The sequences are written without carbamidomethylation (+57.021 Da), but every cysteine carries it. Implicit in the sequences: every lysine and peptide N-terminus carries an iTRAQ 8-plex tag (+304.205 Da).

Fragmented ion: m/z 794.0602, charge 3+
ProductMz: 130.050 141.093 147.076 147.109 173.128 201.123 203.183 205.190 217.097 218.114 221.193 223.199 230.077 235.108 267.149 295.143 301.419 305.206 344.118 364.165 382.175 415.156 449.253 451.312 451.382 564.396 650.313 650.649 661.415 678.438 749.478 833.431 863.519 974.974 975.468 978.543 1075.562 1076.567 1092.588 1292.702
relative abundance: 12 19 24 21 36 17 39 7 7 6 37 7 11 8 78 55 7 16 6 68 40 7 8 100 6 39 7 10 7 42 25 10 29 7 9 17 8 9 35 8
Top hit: QAEAELAEAHDHINDITAQ (prob. 60%)
Marked peaks: 147.076 y1, 130.050 y1-17, 833.431 b5, 975.468 b15^2+ isotope, 974.974 b15^2+, 218.114 y2

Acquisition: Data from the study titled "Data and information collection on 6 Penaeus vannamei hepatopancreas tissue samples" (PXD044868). Organism(s): Penaeus vannamei. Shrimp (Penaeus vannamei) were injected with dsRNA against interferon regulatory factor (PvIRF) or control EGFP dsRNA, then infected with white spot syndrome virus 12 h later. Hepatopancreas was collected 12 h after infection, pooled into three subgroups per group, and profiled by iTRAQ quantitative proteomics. Conditions of this sample: material: hepatopancreas; treatment: white spot syndrome virus infection; time: 12 h post infection. Enzyme: trypsin. Which instrument? Q Exactive HF.